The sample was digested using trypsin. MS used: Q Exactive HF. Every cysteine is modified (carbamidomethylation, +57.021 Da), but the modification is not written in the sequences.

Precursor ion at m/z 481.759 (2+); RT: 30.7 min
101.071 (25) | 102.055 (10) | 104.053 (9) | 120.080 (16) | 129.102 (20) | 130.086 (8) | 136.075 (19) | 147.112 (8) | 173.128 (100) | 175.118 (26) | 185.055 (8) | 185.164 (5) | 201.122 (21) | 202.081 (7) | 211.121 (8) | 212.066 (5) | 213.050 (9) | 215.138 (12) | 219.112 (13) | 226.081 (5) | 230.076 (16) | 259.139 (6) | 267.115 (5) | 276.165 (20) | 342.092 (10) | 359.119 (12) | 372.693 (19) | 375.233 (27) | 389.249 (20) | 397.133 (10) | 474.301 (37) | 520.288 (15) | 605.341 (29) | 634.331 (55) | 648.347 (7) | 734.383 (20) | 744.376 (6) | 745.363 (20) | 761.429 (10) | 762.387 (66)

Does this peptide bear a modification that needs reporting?
No.

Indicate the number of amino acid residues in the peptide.
It contains 8 residues.

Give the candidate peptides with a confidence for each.
- SLQNMITR: confident, 99%

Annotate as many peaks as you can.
{"175.118": "y1", "276.165": "y2", "389.249": "y3", "520.288": "y4", "634.331": "y5", "762.387": "y6", "201.122": "b2", "259.139": "y2-NH3", "744.376": "y6-H2O", "745.363": "y6-NH3", "372.693": "y6-H2O^2+", "173.128": "a2", "215.138": "IT internal", "101.071": "imm(Q)", "104.053": "imm(M)"}

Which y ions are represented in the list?
y1, y2, y3, y4, y5 and y6.